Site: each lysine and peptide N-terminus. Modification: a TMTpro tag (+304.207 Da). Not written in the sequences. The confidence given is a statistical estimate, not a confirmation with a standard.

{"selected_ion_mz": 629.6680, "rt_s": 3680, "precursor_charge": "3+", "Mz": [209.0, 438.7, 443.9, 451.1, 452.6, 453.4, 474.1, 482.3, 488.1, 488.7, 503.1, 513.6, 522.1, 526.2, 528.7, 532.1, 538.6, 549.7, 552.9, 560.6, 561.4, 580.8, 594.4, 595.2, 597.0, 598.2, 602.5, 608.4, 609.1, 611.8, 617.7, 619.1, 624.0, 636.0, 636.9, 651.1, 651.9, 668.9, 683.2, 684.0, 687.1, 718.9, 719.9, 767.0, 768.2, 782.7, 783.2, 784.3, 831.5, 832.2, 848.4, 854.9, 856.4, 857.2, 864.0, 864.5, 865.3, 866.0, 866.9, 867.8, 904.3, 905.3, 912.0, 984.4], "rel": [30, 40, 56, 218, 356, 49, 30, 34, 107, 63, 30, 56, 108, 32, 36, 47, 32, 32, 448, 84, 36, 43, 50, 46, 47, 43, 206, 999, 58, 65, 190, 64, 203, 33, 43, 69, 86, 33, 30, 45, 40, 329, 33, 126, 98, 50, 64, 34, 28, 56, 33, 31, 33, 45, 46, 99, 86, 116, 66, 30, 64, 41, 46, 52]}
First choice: TFVDHAEM(ox)NAK
Posterior probability: 99%
Next best: none found
Theoretical neutral mass: 1885.9853 Da
Measured neutral mass: 1885.982 Da
Peptide ends: one end was not made by the enzyme
Residues the ladder does not order: T1-D4, M8-N9
Fragment assignments: y(1)+ (451.1) | b(5)++ (452.6) | b(6)++ (488.1) | y(2)+ (522.1) | b(7)++ (552.9) | y(7)++ (560.6) | y(3)-NH3+ (619.1) | b(9)++ (683.2) | b(10)++ (718.9) | y(4)+ (783.2) | y(4)+ M+1 (784.3) | b(5)+ (904.3) | b(5)+ M+1 (905.3)

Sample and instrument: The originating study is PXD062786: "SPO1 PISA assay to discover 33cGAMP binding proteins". Source species: Bacillus phage SPO1. Recorded for this sample: material: phage-infected cell lysate; extract: soluble protein after heat treatment (PISA); multiplexed conditions: buffer control, 3′3′-cGAMP 200 µM, 3′3′-cGG 200 µM; heat gradient 48–58 °C. Proteins were subjected to digestion with trypsin. Instrument used: Orbitrap Eclipse. Fragmentation used: CID. Fragment tolerance: 0.5 m/z.